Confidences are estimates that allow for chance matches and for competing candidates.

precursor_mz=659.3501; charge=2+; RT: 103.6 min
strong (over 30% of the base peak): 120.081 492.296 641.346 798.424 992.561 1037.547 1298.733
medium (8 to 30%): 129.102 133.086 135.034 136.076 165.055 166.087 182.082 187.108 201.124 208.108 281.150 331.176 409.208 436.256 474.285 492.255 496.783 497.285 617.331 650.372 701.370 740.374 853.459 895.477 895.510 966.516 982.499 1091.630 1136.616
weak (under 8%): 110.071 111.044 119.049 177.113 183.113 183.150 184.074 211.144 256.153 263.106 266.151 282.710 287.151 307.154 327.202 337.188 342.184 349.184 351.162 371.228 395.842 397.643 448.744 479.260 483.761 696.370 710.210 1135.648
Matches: {"VPIMPYPPAAVY": 0.99}
Modifications: none | Molecular formula: C65H96N12O15S | Calculated monoisotopic mass: 1316.6839 Da | Mass error: +1.3 ppm | Bonds covered: 6 of 11 | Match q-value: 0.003 | Species: Homo sapiens | Order taken from the database: V1-Y6
Peak identities: 1037.547 [b10], 798.424 [b7], 966.516 [b9], 701.370 [b6], 136.076 [immonium Y], 895.477 [b8], 182.082 [y1], 436.256 [int. PPAAV], 1136.616 [b11], 281.150 [y2], 617.331 [y6], 337.188 [int. PPAA], 342.184 [int. PIM], 266.151 [int. PPA]

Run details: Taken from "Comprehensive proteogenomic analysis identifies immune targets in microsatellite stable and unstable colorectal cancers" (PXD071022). Source species: Homo sapiens. Recorded for this sample: material: primary tumor tissue (colon); clinical group: colorectal adenocarcinoma; extract: HLA class I peptides (W6/32 immunoprecipitation). Protease digestion: not performed. The peptides were measured on Orbitrap Ascend.